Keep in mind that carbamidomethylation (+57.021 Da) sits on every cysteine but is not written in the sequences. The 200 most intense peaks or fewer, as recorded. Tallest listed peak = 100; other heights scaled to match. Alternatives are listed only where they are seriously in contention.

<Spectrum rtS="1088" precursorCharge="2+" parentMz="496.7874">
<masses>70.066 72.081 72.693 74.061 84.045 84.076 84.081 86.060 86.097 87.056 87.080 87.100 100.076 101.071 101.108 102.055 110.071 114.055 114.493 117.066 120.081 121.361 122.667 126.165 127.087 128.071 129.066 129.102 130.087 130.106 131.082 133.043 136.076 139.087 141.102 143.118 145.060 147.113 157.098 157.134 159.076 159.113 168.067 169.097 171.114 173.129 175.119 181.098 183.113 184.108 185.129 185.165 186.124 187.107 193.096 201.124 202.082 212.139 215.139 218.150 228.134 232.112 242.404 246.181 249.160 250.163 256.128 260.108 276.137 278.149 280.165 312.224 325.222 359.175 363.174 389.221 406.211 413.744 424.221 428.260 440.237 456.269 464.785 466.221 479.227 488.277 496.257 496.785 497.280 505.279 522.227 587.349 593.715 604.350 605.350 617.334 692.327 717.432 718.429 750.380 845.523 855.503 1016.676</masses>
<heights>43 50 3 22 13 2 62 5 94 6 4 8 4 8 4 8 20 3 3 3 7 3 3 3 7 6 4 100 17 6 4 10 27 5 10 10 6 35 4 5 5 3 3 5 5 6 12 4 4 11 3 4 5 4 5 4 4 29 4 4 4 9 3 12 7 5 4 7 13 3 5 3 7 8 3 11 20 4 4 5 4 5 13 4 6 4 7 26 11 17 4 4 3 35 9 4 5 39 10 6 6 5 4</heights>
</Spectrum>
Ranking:
1. M[+15.9949]KIVVCVK: 99%
Modified residues: oxidation on M1; Formula: C43H81N11O11S2; Monoisotopic mass: 991.5558 Da; Backbone bonds with an ion: 7 of 7; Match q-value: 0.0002; From protein: Electron transfer flavoprotein small subunit (ANACAC_00252, B0M9N0); Protein's organism: Anaerostipes caccae; Measured neutral mass: 991.560 Da; Order taken from the database: none
Assigned peaks: 129.102 [y1-H2O+], 86.097 [L/I immonium], 84.081 [K-NH3 immonium], 72.081 [V immonium], 717.432 [y6+], 147.113 [y1+], 604.350 [y5+], 212.139 [b2-CH4SO+], 496.785 [precursor++], 406.211 [y3+], 130.087 [y1-NH3+], 505.279 [y4+], 464.785 [precursor-CH4SO++], 276.137 [b2+], 246.181 [y2+], 389.221 [b3+], 133.043 [C(cam) immonium], 718.429 [y6+ 13C], 605.350 [y5+ 13C], 359.175 [int VVC], 87.100 [L/I immonium 13C], 325.222 [b3-CH4SO+], 130.106 [y1-H2O+ 13C], 845.523 [y7+], 101.108 [K immonium], 488.277 [precursor-NH3++]

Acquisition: Species listed for the study: Anaerostipes caccae and Pseudoramibacter alactolyticus. Recorded for this sample: material: cells; time: mid-exponential phase. The peptides result from digestion with trypsin. Run on Q Exactive, fragmented with HCD.